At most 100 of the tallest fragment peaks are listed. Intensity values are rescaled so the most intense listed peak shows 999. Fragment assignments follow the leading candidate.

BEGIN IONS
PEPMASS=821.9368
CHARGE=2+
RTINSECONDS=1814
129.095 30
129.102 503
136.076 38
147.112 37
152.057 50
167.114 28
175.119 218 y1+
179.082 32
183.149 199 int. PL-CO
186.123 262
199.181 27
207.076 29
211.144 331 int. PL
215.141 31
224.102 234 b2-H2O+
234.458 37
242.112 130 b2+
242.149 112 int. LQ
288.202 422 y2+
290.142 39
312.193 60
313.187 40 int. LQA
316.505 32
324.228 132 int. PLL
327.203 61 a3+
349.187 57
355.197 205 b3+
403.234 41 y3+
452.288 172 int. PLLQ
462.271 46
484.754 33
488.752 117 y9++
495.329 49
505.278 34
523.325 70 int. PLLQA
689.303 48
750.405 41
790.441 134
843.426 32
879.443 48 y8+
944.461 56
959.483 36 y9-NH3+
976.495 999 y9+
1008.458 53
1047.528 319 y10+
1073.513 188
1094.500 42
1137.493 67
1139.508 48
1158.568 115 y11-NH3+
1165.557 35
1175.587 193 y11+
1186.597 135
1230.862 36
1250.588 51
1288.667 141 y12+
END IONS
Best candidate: [Carbamyl]-TPLLQAPGGPHQDLR (0.99)
Mods: carbamylation on the N-terminus | Theoretical neutral mass: 1641.8587 Da | Protein: V-type proton ATPase 116 kDa subunit a 3 (TCIRG1, Q13488) | Species: Homo sapiens | Stretches of unproven order: T1-P2, G8-Q12

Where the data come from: The sample comes from Homo sapiens. Recorded for this sample: material: lung tissue; clinical group: adjacent non-tumor lung; method: label-free LC-MS/MS, Q Exactive, basic reversed-phase fractionation; fraction: bRPLC fraction 05. Proteins were cut into peptides with trypsin. Spectra were acquired by HCD fragmentation.